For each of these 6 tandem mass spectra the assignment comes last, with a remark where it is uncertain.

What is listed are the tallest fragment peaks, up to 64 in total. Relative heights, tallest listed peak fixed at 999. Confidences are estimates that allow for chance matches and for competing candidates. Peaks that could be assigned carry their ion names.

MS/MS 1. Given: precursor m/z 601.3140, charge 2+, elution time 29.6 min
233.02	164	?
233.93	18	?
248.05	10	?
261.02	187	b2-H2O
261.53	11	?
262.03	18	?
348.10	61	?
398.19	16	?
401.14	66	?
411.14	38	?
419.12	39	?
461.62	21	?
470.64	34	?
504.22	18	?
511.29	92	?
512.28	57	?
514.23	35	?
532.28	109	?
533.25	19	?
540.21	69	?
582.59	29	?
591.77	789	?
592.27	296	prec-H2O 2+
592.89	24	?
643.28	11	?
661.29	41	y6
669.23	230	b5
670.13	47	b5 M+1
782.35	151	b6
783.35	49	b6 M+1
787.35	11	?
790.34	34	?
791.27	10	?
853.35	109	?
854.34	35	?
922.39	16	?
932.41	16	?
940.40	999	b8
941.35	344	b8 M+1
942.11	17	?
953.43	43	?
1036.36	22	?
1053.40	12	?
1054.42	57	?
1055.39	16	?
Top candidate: YDYVKISADK
Probability correct: 0.40
Other possibilities: FSLRMFGSQK at M+1, probability 0.15
Another sequence also explains some of the peaks.

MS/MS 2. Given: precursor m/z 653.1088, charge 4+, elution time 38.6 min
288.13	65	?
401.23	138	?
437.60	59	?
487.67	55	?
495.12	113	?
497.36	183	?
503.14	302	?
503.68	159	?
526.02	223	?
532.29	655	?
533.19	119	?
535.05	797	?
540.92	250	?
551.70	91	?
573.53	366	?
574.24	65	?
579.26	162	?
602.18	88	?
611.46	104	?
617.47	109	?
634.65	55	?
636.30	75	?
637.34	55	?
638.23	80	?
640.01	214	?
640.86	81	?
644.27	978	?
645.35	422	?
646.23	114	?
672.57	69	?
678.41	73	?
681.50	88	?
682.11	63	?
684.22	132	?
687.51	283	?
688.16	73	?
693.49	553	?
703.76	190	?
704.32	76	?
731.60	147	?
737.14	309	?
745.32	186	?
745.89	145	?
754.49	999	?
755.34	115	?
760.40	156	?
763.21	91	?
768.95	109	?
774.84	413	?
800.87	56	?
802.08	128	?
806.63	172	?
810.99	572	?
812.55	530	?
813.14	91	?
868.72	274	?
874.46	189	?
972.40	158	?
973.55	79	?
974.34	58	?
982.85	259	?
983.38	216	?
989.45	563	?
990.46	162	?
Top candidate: no peptide assigned

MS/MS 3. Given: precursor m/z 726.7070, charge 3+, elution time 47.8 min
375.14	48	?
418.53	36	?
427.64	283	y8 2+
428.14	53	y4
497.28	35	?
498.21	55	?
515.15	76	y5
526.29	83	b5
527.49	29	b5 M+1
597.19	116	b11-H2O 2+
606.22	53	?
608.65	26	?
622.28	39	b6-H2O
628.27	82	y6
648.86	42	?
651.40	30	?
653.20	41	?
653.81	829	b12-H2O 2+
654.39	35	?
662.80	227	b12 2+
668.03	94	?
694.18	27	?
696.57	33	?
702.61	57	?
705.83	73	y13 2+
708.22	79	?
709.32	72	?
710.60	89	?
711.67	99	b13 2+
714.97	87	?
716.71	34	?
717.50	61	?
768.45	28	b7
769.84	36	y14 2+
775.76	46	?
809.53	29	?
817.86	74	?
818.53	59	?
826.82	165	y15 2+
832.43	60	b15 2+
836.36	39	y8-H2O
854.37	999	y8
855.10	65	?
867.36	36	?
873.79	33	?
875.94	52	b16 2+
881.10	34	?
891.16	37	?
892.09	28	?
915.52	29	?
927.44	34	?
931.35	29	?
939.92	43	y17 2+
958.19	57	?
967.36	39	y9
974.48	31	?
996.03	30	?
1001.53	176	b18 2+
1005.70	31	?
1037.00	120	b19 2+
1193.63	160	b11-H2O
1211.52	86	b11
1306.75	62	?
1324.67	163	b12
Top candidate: GIEILNQVQESLPELSNHAS
Probability correct: 0.99
Other possibilities: none found
Termini: one end was not made by the enzyme

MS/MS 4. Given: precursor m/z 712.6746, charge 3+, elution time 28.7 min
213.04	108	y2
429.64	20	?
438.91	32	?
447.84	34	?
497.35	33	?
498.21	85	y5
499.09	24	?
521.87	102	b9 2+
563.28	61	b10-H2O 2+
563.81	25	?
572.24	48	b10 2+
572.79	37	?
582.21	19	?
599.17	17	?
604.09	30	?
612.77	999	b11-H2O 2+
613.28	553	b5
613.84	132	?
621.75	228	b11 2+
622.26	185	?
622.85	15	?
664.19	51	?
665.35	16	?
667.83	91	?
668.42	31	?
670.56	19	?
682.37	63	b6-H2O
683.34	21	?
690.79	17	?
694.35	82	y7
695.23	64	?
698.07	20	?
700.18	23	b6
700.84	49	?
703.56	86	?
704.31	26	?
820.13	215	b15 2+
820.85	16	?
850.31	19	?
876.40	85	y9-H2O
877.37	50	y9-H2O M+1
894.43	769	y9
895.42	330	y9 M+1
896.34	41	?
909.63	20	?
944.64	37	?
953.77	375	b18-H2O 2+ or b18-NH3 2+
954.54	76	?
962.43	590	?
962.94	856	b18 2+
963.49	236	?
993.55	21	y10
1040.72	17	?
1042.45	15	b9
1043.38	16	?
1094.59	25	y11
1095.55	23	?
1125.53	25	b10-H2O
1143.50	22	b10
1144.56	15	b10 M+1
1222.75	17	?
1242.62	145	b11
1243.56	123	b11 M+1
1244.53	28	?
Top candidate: HYTNPSQDVTVPCPVPSTPP
Probability correct: 0.90
Other possibilities: none found
Termini: one end was not made by the enzyme

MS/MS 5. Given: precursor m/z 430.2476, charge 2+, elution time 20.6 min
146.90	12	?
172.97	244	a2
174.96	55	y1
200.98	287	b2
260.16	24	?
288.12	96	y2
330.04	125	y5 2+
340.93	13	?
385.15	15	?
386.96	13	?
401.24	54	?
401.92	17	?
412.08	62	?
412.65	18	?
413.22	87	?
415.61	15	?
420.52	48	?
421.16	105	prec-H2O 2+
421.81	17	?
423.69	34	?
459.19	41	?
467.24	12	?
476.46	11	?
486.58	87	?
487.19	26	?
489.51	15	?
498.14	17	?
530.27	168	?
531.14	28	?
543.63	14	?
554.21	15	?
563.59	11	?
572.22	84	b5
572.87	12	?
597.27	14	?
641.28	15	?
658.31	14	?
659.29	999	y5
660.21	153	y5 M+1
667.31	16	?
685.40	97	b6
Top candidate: ISLEELR
Probability correct: 0.25
Other possibilities: SIEERIL, probability 0.15; SLEERII, probability 0.15

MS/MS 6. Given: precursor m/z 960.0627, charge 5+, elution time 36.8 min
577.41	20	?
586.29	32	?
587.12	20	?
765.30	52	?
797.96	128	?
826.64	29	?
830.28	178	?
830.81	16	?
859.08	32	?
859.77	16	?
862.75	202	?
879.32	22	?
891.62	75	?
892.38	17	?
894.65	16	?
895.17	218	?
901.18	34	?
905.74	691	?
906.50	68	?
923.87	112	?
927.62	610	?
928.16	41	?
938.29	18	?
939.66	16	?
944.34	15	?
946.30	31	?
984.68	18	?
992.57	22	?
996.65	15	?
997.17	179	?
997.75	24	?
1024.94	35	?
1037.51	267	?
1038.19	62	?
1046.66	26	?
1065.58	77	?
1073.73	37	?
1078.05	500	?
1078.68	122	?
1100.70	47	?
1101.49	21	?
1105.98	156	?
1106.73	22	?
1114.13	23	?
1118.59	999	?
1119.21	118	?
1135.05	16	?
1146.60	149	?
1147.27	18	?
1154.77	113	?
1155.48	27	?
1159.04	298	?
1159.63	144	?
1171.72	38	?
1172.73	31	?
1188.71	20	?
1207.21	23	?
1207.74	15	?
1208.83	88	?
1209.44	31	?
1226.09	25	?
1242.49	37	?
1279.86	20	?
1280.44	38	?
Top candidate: no confident match

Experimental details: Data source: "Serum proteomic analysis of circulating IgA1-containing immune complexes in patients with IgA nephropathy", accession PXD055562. In terms of species, the sample is from Homo sapiens. The sample was digested using trypsin. The measurements were made on LTQ Orbitrap Velos. Fragments were measured at unit resolution, so match them within 0.5 m/z.